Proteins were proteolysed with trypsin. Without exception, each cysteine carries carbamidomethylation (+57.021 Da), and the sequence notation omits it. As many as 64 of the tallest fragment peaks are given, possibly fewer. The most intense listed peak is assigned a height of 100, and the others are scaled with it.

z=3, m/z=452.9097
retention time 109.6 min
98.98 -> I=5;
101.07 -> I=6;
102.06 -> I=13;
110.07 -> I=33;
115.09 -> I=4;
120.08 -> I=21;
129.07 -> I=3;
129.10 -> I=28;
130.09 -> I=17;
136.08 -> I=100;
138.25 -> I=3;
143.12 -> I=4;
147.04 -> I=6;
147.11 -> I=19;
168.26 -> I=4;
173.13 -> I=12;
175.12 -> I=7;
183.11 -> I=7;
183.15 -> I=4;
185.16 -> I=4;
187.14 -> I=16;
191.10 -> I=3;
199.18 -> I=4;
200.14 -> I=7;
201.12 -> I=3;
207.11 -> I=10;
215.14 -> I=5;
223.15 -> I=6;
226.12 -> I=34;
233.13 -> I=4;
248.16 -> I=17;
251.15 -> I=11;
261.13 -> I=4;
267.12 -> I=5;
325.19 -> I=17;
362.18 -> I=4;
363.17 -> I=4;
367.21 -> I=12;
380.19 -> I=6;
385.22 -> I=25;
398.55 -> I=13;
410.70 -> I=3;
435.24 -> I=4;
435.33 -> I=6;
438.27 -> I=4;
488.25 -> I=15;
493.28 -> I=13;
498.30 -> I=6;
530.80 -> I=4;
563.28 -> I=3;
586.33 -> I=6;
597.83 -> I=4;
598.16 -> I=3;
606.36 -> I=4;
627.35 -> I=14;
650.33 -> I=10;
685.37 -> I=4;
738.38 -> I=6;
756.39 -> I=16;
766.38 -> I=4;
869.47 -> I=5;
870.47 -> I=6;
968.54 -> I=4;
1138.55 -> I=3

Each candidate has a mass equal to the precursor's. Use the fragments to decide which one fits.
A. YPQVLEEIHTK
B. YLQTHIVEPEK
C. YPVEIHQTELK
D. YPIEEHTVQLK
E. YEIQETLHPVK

A, YPQVLEEIHTK.

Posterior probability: 0.99
Labelled peaks: imm(Y) 136.08, PQ internal 226.12, imm(H) 110.07, y1-H2O 129.10, y3 385.22, y1 147.11, y2 248.16, PQV internal 325.19, y1-NH3 130.09, y6 756.39, b4 488.25, y5 627.35, imm(E) 102.06, y10+++ 398.55, y3-H2O 367.21, IH internal 251.15, IH-CO internal 223.15, EIH internal 380.19, imm(Q) 101.07, y6-H2O 738.38, y4 498.30, y7 869.47, EIH-H2O internal 362.18, a2 233.13, y8 968.54, b2 261.13, y7++ 435.24, PQVL internal 438.27